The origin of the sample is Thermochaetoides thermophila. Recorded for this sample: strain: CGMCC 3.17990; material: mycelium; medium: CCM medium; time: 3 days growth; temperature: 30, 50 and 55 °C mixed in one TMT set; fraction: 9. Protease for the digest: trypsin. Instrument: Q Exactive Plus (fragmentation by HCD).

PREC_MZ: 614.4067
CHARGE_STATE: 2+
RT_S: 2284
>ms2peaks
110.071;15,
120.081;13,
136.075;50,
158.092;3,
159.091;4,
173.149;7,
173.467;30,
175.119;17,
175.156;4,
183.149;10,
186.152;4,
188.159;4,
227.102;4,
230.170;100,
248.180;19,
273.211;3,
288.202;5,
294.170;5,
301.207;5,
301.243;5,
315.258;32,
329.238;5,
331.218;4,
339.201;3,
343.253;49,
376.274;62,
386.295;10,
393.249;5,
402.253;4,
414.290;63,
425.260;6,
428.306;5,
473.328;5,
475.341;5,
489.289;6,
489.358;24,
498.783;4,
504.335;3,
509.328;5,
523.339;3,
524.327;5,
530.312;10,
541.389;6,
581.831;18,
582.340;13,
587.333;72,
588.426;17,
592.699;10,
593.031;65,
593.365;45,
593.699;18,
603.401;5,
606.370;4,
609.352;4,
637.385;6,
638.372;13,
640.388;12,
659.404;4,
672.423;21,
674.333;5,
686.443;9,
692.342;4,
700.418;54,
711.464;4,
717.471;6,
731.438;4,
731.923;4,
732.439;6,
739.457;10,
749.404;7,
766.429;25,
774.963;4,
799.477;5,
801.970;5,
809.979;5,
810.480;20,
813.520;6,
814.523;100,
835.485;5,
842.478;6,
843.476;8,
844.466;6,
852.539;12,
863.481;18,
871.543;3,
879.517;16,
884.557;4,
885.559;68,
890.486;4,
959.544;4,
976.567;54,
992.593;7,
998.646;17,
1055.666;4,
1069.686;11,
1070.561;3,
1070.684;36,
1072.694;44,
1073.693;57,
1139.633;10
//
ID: [+229.1629]-IAPEVLK[+229.1629] [75%]; alternatively [+229.1629]-IAPEVIK[+229.1629] [25%]
Observed mass: 1226.799 Da
Fragment annotation, taking the likeliest candidate:
ion	m/z
cleaved tag	230.170
a(1)	315.258
b(1)	343.253
y(1)	376.274
a(2)	386.295
b(2)	414.290
y(2)	489.358
y(3)	588.426
b(4)	640.388
y(4)	717.471
b(5)	739.457
y(5)	814.523
b(6)	852.539
y(6)	885.559